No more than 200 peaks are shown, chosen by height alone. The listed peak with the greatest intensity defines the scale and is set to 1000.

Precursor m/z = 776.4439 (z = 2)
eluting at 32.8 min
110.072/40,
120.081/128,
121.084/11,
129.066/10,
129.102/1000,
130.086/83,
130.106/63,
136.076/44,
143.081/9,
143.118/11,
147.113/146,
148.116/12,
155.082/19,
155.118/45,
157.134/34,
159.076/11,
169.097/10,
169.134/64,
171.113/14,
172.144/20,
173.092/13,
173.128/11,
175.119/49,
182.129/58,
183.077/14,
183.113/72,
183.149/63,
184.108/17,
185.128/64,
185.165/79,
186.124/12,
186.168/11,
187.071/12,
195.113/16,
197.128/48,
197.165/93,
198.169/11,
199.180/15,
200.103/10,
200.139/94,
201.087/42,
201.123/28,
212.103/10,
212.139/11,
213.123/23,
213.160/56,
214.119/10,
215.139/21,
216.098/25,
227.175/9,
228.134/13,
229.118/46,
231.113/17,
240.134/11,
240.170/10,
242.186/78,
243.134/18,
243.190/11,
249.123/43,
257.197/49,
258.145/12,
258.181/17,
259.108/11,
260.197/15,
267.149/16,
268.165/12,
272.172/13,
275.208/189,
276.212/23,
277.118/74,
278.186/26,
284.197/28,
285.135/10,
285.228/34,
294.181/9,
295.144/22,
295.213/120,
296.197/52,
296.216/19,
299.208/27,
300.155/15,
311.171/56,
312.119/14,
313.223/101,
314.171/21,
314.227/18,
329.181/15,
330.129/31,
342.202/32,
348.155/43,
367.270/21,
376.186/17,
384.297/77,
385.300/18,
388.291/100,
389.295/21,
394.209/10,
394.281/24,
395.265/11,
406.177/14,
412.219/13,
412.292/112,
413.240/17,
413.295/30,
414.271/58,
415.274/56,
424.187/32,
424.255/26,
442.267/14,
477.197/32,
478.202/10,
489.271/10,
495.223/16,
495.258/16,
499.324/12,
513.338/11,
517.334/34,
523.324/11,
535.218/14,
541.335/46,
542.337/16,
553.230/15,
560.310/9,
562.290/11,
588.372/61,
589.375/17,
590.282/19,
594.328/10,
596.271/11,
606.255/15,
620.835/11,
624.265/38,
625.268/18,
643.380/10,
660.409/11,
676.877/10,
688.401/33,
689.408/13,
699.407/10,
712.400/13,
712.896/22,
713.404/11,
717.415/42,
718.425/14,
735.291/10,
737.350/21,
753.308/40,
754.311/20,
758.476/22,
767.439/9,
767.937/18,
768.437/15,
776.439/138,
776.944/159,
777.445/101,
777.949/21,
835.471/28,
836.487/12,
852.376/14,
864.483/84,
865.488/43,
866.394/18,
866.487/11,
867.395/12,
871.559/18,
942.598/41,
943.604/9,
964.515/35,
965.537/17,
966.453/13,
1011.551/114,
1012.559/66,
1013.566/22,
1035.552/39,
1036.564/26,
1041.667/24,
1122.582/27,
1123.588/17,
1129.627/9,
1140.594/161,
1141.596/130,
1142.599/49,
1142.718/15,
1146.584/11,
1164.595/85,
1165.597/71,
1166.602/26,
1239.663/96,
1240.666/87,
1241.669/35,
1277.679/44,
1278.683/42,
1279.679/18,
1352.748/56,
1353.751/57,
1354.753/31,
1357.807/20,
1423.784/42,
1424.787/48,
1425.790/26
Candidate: KALVEFFEAEIKK - 99%
Modifications: none | Molecular formula: C74H118N16O20 | Theoretical neutral mass: 1550.8708 Da | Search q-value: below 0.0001 | Source protein: Isocitrate dehydrogenase [NADP] (icd, B6EIM0) | Protein positions: 232-244 | Observed mass: 1550.873 Da | Residues the ladder does not order: none
Assigned peaks:
120.081,F immonium
121.084,F immonium 13C
129.102,y1-H2O
130.086,y1-NH3
130.106,y1-H2O 13C
147.113,y1
148.116,y1 13C
157.134,internal AL-CO
172.144,a2
173.092,internal EA-CO
182.129,b2-H2O
183.077,internal EA-H2O
183.113,b2-NH3
185.128,internal AL
185.165,internal LV-CO
186.168,internal LV-CO 13C
200.139,b2
201.087,internal EA
201.123,internal VE-CO
213.160,internal LV
215.139,internal EI-CO
229.118,internal VE
242.186,internal IK
243.134,internal EI
243.190,internal IK 13C
249.123,internal EF-CO
257.197,y2-H2O
258.181,y2-NH3
259.108,internal EF-H2O
267.149,internal FF-CO
275.208,y2
276.212,y2 13C
277.118,internal EF
284.197,internal ALV
285.228,a3
295.144,internal FF
295.213,b3-H2O
296.197,b3-NH3
296.216,b3-H2O 13C
312.119,internal EAE-H2O
313.223,b3
314.171,internal AEI
314.227,b3 13C
330.129,internal EAE
342.202,internal LVE
348.155,internal FEA
376.186,internal VEF
384.297,a4
385.300,a4 13C
388.291,y3
389.295,y3 13C
394.281,b4-H2O
395.265,b4-NH3
406.177,internal EFF-H2O
412.292,b4
413.240,internal ALVE
413.295,b4 13C
424.187,internal EFF
442.267,internal AEIK
477.197,internal FEAE
478.202,internal FEAE 13C
489.271,internal LVEF
495.223,internal FFEA
499.324,y4-H2O
513.338,a5
517.334,y4
523.324,b5-H2O
541.335,b5
542.337,b5 13C
553.230,internal EFFE
562.290,y9-NH3^2
588.372,y5
589.375,y5 13C
660.409,a6
676.877,y11^2
688.401,b6
689.408,b6 13C
699.407,y6-H2O
712.400,y12^2
712.896,y12^2 13C
713.404,y12^2 13C2
717.415,y6
718.425,y6 13C
767.439,precursor-H2O^2
767.937,precursor-NH3^2
768.437,precursor-NH3^2 13C
776.439,precursor^2
776.944,precursor^2 13C
777.445,precursor^2 13C2
777.949,precursor^2 13C3
835.471,b7
864.483,y7
865.488,y7 13C
866.487,y7 13C2
964.515,b8
1011.551,y8
1012.559,y8 13C
1013.566,y8 13C2
1035.552,b9
1036.564,b9 13C
1122.582,y9-H2O
1123.588,y9-H2O 13C
1140.594,y9
1141.596,y9 13C
1142.599,y9 13C2
1146.584,b10-H2O
1164.595,b10
1165.597,b10 13C
1166.602,b10 13C2
1239.663,y10
1240.666,y10 13C
1241.669,y10 13C2
1277.679,b11
1278.683,b11 13C
1279.679,b11 13C2
1352.748,y11
1353.751,y11 13C
1354.753,y11 13C2
1423.784,y12
1424.787,y12 13C
1425.790,y12 13C2

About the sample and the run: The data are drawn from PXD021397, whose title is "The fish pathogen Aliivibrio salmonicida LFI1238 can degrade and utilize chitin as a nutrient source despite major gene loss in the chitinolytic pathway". Biological source: Aliivibrio salmonicida LFI1238. Experimental condition: strain: LFI1238; medium: minimal medium with 1% beta-chitin as sole carbon source; time: mid-exponential phase. enzyme=trypsin. Mass spectrometer Q Exactive, fragmentation HCD.